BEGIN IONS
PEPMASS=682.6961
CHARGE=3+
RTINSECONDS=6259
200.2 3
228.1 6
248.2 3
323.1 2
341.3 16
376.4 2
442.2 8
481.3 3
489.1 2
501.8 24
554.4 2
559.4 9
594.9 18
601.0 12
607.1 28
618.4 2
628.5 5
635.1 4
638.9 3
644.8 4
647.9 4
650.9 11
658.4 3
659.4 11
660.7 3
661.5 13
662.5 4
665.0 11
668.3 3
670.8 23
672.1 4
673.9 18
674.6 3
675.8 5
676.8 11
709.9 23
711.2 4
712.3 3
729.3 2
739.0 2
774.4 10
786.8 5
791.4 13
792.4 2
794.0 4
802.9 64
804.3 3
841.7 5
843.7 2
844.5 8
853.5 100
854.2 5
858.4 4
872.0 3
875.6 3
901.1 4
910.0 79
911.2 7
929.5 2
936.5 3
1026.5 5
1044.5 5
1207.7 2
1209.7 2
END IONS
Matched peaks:
853.5  y13++
910.0  y14++
802.9  y12++
607.1  y14+++
501.8  y6++
709.9  y10++
594.9  y8++
341.3  b3+
659.4  y9++
676.8  prec-H2O+++
774.4  y11++
559.4  y7++
442.2  b4+
228.1  b2+
1044.5  b10+
1026.5  b10-H2O+
858.4  b8+
200.2  a2+
936.5  b15++
481.3  b5-H2O+
729.3  b7+
929.5  b9+
Suggested sequence: NLLTGETEADPEMIK(tmt)R (confidence 99%)
Mods: a TMT 6/10/11-plex tag on K15 | Precursor mass error: -0.1 ppm | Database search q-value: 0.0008 | Source protein: Putative lipid scramblase CLPTM1 (Clptm1, Q8VBZ3) | Location: 210-225 | Protein's organism: Mus musculus

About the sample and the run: Sample origin: Mus musculus. The sample: strain: NIH3T3; material: cell lysate; extract: biotinylated 20(S)-hydroxycholesterol probe pulldown; method: TMT6plex labelling, real-time search. The digesting enzyme was trypsin. Precursor fragmentation: CID. Low-resolution MS/MS; allow 0.5 m/z on fragment masses.